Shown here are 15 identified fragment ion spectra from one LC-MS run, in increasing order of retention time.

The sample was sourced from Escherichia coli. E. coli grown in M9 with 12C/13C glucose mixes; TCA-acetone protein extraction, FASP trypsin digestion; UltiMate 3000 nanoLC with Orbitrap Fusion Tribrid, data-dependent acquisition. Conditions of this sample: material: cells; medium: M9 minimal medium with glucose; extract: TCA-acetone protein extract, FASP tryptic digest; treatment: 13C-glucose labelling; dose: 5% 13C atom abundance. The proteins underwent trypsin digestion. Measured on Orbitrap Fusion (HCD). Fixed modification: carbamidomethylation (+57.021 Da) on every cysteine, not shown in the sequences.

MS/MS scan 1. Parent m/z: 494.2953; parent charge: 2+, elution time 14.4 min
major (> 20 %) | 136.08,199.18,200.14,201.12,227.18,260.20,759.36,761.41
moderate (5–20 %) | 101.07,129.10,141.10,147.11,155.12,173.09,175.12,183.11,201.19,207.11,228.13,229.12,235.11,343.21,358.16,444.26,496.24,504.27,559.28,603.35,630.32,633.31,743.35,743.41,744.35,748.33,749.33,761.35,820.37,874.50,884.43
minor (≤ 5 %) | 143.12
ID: LIGTVGTAQK, 0.99
Protein match: Quinone oxidoreductase 1 (qorA, P28304)
Peak labels: 101.07 imm Q; 129.10 y1-H2O; 147.11 y1; 199.18 a2; 227.18 b2; 504.27 y5; 603.35 y6; 743.41 y8-H2O; 761.41 y8; 874.50 y9

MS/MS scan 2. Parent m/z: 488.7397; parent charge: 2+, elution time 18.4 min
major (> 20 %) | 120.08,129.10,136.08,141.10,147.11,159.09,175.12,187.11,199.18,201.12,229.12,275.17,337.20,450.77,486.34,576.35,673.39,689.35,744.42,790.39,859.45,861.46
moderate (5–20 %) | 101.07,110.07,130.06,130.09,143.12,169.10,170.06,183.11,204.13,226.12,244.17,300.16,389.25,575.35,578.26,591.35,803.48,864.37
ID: WTADVEAGK, 0.99
Protein match: DNA polymerase I (polA, P00582)
Peak labels: 129.10 y1-H2O; 130.09 y1-NH3; 147.11 y1; 159.09 imm W; 187.11 y2-NH3; 204.13 y2; 275.17 y3; 300.16 internal VEA; 689.35 y7; 790.39 y8

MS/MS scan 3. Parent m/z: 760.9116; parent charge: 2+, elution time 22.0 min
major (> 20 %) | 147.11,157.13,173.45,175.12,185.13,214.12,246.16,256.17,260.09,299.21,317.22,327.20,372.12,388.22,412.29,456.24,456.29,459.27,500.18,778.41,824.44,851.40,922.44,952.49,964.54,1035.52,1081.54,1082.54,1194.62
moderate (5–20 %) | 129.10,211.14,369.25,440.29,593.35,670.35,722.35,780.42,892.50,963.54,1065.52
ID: LAAALEQGSSHPLAR, 0.99
Protein match: Copper-exporting P-type ATPase (copA, Q8XD24)
Peak labels: 157.13 a2; 175.12 y1; 185.13 b2; 211.14 internal PL; 214.12 internal AAA; 246.16 y2; 256.17 b3; 299.21 a4; 327.20 b4; 412.29 a5; 440.29 b5; 456.29 y4; 593.35 y5; 824.44 y8; 952.49 y9; 1065.52 b11; 1081.54 y10; 1082.54 y10 isotope; 1194.62 y11

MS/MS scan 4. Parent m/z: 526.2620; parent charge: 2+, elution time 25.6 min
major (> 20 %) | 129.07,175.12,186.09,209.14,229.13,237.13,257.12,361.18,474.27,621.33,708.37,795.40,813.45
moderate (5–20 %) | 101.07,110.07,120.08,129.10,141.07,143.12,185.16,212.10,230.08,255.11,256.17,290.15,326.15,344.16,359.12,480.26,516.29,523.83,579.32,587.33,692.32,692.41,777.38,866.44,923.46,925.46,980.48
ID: AGGASSFLADR, 0.99
Protein match: Sulfite reductase [NADPH] flavoprotein alpha-component (cysJ, Q8X7U1)
Peak labels: 101.07 a2; 120.08 imm F; 129.07 b2; 175.12 y1; 186.09 b3; 229.13 a4; 257.12 b4; 290.15 y2; 326.15 b5-H2O; 344.16 b5; 361.18 y3; 474.27 y4; 621.33 y5; 708.37 y6; 795.40 y7; 866.44 y8; 923.46 y9; 980.48 y10

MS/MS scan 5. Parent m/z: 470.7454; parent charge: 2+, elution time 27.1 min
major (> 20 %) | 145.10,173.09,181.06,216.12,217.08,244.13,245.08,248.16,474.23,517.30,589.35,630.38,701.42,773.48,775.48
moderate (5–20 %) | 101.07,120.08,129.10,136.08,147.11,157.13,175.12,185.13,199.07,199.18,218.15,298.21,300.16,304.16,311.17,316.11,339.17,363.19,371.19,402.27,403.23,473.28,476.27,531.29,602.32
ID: (pyro)-QNLAQVER, 0.90
Protein match: Transketolase 2 (tktB, P33570)
Peak labels: 101.07 imm Q; 175.12 y1; 304.16 y2; 311.17 a3; 339.17 b3; 403.23 y3; 531.29 y4; 602.32 y5

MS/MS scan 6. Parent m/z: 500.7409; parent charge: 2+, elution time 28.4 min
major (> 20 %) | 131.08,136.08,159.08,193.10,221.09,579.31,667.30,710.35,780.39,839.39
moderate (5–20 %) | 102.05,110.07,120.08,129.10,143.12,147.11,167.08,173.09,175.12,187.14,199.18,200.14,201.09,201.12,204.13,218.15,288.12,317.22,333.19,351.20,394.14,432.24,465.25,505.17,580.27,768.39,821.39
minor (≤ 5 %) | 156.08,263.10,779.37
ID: GYISDNFGK, 0.99
Protein match: DNA topoisomerase 1 (topA, P06612)
Peak labels: 120.08 imm F; 129.10 y1-H2O; 136.08 imm Y; 147.11 y1; 193.10 a2; 204.13 y2; 221.09 b2; 351.20 y3; 465.25 y4; 580.27 y5; 667.30 y6; 780.39 y7

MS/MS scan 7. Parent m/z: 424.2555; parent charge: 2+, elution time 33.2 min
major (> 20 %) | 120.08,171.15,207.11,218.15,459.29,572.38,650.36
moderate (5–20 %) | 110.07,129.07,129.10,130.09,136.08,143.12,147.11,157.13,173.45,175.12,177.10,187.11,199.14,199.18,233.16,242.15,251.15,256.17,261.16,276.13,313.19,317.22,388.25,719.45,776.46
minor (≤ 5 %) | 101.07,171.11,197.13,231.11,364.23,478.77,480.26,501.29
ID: AGFLAAVAK, 0.99
Protein match: Aconitate hydratase B (acnB, Q8X957)
Peak labels: 101.07 a2; 120.08 imm F; 129.07 b2; 129.10 y1-H2O; 130.09 y1-NH3; 143.12 internal AV-CO; 147.11 y1; 171.11 internal AV; 218.15 y2; 233.16 internal FL-CO; 242.15 internal AAV; 256.17 internal LAA; 261.16 internal FL; 276.13 b3; 313.19 internal AAVA; 317.22 y3; 388.25 y4; 459.29 y5; 572.38 y6; 719.45 y7; 776.46 y8

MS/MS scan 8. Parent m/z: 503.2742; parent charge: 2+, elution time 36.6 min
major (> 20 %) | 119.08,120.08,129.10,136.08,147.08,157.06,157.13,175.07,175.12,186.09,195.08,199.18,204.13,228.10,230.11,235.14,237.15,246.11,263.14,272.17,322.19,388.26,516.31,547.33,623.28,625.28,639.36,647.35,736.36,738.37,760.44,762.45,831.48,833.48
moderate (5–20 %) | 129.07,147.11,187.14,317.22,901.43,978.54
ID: SSALMQALGK, 0.99
Protein match: Inner membrane protein YedI (yedI, P46125)
Peak labels: 129.10 y1-H2O; 147.08 a2; 147.11 y1; 157.06 b2-H2O; 175.07 b2; 204.13 y2; 228.10 b3-H2O; 246.11 b3; 317.22 y3; 388.26 y4; 516.31 y5; 647.35 y6; 760.44 y7; 831.48 y8

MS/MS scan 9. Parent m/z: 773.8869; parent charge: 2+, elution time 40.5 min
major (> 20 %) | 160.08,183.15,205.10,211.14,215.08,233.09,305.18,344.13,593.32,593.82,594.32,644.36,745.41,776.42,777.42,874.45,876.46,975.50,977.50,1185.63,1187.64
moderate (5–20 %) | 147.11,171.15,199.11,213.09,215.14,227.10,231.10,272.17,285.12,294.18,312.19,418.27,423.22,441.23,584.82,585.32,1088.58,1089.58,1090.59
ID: MTEPLTETPELSAK, 0.99
Protein match: Trehalose-6-phosphate phosphatase (otsB, P31678)
Peak labels: 147.11 y1; 183.15 internal PL-CO; 199.11 internal TP; 205.10 a2; 211.14 internal PL; 213.09 internal TE-H2O; 215.08 b2-H2O; 215.14 internal LT; 227.10 internal EP; 231.10 internal TE; 233.09 b2; 294.18 internal PLT-H2O; 305.18 y3; 312.19 internal PLT; 344.13 b3-H2O; 418.27 y4; 441.23 internal TEPL; 593.32 y11^2; 593.82 y11^2 isotope; 594.32 y11^2 2nd isotope; 644.36 y6; 745.41 y7; 874.45 y8; 975.50 y9; 1088.58 y10; 1089.58 y10 isotope; 1090.59 y10 2nd isotope; 1185.63 y11

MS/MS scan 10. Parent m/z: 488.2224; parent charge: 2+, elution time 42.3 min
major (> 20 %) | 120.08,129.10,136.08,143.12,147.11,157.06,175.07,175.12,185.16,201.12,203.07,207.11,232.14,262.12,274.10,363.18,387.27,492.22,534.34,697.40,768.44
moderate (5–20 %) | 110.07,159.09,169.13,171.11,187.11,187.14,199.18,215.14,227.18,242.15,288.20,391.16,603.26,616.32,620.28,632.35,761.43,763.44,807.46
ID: (pyro)-QMLQEMGR, 0.90
Protein match: RNA polymerase sigma factor RpoD (rpoD, P00579)
Peak labels: 175.12 y1; 232.14 y2; 363.18 y3; 492.22 y4; 603.26 y5-NH3; 620.28 y5

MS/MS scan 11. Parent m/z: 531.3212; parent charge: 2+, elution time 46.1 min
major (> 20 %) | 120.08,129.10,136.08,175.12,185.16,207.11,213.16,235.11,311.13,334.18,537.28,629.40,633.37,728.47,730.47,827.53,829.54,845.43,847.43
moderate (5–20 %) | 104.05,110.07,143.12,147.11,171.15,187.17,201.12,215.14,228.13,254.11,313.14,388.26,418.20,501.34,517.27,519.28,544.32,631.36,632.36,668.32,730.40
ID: AYVVQLGALK, 0.99
Protein match: Cell division protein DedD (dedD, P09549)
Peak labels: 129.10 y1-H2O; 136.08 imm Y; 147.11 y1; 207.11 a2; 228.13 internal VQ; 235.11 b2; 334.18 b3; 388.26 y4; 501.34 y5; 629.40 y6; 728.47 y7; 827.53 y8

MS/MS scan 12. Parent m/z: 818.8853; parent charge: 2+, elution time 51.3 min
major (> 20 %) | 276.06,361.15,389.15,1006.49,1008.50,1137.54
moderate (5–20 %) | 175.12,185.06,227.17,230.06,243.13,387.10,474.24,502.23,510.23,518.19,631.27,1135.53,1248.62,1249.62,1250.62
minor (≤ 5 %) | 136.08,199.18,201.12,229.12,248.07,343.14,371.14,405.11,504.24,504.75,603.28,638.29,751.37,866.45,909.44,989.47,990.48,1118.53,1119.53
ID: CDILEPGTLQGYDR, 0.99
Protein match: Glutamine synthetase (glnA, P0A9C7)
Peak labels: 136.08 imm Y; 175.12 y1; 199.18 internal IL-CO; 201.12 internal DI-CO; 227.17 internal IL; 229.12 internal DI; 243.13 internal LE; 248.07 a2; 276.06 b2; 361.15 a3; 371.14 b3-H2O; 389.15 b3; 474.24 a4; 502.23 b4; 510.23 y4; 603.28 a5; 631.27 b5; 638.29 y5; 751.37 y6; 909.44 y8; 989.47 y9-NH3; 990.48 y9-NH3 isotope; 1006.49 y9; 1135.53 y10; 1248.62 y11; 1249.62 y11 isotope; 1250.62 y11 2nd isotope

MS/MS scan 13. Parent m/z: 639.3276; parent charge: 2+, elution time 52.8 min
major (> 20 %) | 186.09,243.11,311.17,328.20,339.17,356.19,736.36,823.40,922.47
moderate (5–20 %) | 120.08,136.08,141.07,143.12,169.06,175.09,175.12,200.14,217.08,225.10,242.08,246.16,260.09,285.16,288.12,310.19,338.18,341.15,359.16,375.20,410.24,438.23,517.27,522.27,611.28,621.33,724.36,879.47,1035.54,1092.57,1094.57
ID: ANGLVSDVFEAR, 0.99
Protein match: Amidophosphoribosyltransferase (purF, P0AG16)
Peak labels: 120.08 imm F; 169.06 b2-NH3; 175.12 y1; 186.09 b2; 225.10 b3-H2O; 243.11 b3; 246.16 y2; 285.16 internal NGL; 328.20 a4; 338.18 b4-H2O; 339.17 b4-NH3; 356.19 b4; 375.20 y3; 438.23 b5-NH3; 522.27 y4; 621.33 y5; 736.36 y6; 823.40 y7; 922.47 y8; 1035.54 y9; 1092.57 y10

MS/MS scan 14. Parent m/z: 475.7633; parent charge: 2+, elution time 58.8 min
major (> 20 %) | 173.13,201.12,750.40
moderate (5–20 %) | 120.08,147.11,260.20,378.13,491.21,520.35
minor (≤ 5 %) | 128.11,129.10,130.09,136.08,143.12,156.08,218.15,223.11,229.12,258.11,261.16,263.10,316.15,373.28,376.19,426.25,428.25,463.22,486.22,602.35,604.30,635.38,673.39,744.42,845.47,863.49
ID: SLDDFLIK, 0.99
Protein match: DNA-binding protein H-NS (hns, P0ACG0)
Peak labels: 120.08 imm F; 129.10 y1-H2O; 130.09 y1-NH3; 147.11 y1; 173.13 a2; 201.12 b2; 229.12 internal LD; 260.20 y2; 261.16 internal FL; 263.10 internal DF; 316.15 b3; 373.28 y3; 376.19 internal DFL; 378.13 internal DDF; 491.21 internal LDDF; 520.35 y4; 635.38 y5; 750.40 y6; 845.47 y7-H2O; 863.49 y7

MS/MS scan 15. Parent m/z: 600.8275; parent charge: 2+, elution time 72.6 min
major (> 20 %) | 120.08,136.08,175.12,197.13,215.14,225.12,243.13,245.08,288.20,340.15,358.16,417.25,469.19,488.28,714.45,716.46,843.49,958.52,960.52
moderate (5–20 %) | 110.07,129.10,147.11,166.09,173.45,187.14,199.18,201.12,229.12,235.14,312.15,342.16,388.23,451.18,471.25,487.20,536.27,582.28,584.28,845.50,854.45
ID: ELDELIAELR, 0.99
Protein match: High-affinity branched-chain amino acid transport ATP-binding protein LivG (livG, P0A9S8)
Peak labels: 175.12 y1; 201.12 internal LD-CO; 215.14 a2; 225.12 b2-H2O; 229.12 internal LD; 243.13 b2; 245.08 internal DE; 288.20 y2; 340.15 b3-H2O; 358.16 b3; 417.25 y3; 469.19 b4-H2O; 471.25 y8-NH3^2; 487.20 b4; 488.28 y4; 582.28 b5-H2O; 714.45 y6; 843.49 y7; 958.52 y8